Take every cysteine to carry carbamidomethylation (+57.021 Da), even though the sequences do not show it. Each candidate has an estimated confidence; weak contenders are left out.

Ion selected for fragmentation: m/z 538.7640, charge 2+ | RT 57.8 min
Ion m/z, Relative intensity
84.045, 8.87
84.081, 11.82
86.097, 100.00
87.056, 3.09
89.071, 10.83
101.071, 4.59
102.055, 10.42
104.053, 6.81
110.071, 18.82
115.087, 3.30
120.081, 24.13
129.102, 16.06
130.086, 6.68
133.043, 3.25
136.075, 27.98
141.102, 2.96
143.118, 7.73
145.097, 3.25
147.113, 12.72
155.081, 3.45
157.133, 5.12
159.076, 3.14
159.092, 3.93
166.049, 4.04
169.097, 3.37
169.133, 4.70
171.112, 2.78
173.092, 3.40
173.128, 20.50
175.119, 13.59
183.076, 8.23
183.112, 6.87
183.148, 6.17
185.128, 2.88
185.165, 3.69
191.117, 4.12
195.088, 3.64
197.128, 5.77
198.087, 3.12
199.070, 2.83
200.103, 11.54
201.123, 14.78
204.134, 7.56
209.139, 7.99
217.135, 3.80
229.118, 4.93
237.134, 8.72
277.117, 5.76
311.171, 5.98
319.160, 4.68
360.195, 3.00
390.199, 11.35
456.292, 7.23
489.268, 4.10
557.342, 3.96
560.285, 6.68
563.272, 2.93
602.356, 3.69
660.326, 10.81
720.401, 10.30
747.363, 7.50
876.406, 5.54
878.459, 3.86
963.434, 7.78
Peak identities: 86.097 immonium L/I | 173.128 a2 | 201.123 b2 | 175.119 y1 | 660.326 y5 | 102.055 immonium E | 84.045 immonium E-H2O | 963.434 y8 | 747.363 y6 | 183.112 b2-H2O | 104.053 immonium M | 876.406 y7 | 159.092 immonium W | 563.272 y4
Sequence: ISESPAWMR, probability 99%
Mods: none; Calculated mass: 1075.5121 Da; Precursor mass error: +1.3 ppm; Cleavages seen: 6 of 8; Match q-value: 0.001; Neutral mass: 1075.513 Da

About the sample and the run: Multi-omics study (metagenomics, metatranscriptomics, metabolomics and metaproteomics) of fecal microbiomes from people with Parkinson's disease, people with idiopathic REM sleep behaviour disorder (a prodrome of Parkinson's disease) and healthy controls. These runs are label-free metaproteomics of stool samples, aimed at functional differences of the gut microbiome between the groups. The sample: organism: human gut metagenome; material: feces. Digestion: trypsin. The measurements were made on Q Exactive HF.